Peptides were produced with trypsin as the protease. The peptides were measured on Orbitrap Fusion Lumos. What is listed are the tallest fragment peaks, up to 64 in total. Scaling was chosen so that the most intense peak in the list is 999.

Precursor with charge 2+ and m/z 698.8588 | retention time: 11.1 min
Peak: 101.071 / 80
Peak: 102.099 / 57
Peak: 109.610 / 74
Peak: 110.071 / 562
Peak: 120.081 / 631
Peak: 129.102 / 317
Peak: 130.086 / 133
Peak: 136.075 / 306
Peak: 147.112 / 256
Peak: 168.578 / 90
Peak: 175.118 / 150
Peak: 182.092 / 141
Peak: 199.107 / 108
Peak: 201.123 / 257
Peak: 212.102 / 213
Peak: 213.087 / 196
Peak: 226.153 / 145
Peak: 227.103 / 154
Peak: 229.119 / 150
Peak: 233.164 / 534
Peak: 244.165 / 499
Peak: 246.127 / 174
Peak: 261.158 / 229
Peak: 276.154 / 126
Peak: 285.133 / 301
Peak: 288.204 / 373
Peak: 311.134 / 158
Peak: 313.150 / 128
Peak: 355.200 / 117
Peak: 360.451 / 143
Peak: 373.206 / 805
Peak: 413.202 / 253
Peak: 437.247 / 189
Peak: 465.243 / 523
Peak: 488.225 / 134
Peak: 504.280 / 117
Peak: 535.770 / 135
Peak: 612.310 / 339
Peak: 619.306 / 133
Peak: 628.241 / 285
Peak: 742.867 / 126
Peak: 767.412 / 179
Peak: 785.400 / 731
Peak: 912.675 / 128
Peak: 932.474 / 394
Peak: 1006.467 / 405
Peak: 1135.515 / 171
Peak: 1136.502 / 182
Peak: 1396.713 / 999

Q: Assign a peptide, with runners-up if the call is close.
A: {"DLVHFPTVDPEK": "99%"}

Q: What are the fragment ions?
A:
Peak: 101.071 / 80 unassigned
Peak: 102.099 / 57 unassigned
Peak: 109.610 / 74 unassigned
Peak: 110.071 / 562 immonium H
Peak: 120.081 / 631 immonium F
Peak: 129.102 / 317 y1-H2O
Peak: 130.086 / 133 y1-NH3
Peak: 136.075 / 306 unassigned
Peak: 147.112 / 256 y1
Peak: 168.578 / 90 unassigned
Peak: 175.118 / 150 unassigned
Peak: 182.092 / 141 unassigned
Peak: 199.107 / 108 unassigned
Peak: 201.123 / 257 a2
Peak: 212.102 / 213 unassigned
Peak: 213.087 / 196 unassigned
Peak: 226.153 / 145 unassigned
Peak: 227.103 / 154 unassigned
Peak: 229.119 / 150 b2
Peak: 233.164 / 534 unassigned
Peak: 244.165 / 499 unassigned
Peak: 246.127 / 174 unassigned
Peak: 261.158 / 229 unassigned
Peak: 276.154 / 126 y2
Peak: 285.133 / 301 unassigned
Peak: 288.204 / 373 unassigned
Peak: 311.134 / 158 unassigned
Peak: 313.150 / 128 unassigned
Peak: 355.200 / 117 y3-H2O
Peak: 360.451 / 143 unassigned
Peak: 373.206 / 805 y3
Peak: 413.202 / 253 internal PTVD
Peak: 437.247 / 189 a4
Peak: 465.243 / 523 b4
Peak: 488.225 / 134 unassigned
Peak: 504.280 / 117 unassigned
Peak: 535.770 / 135 unassigned
Peak: 612.310 / 339 b5
Peak: 619.306 / 133 unassigned
Peak: 628.241 / 285 unassigned
Peak: 742.867 / 126 unassigned
Peak: 767.412 / 179 unassigned
Peak: 785.400 / 731 y7
Peak: 912.675 / 128 unassigned
Peak: 932.474 / 394 y8
Peak: 1006.467 / 405 unassigned
Peak: 1135.515 / 171 unassigned
Peak: 1136.502 / 182 unassigned
Peak: 1396.713 / 999 precursor

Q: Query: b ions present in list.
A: b2, b4 and b5.

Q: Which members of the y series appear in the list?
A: y1, y2, y3, y7 and y8.

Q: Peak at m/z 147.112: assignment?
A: The ion y1 gives the peak at m/z 147.112; it corresponds to the last residue (K), charge 1+.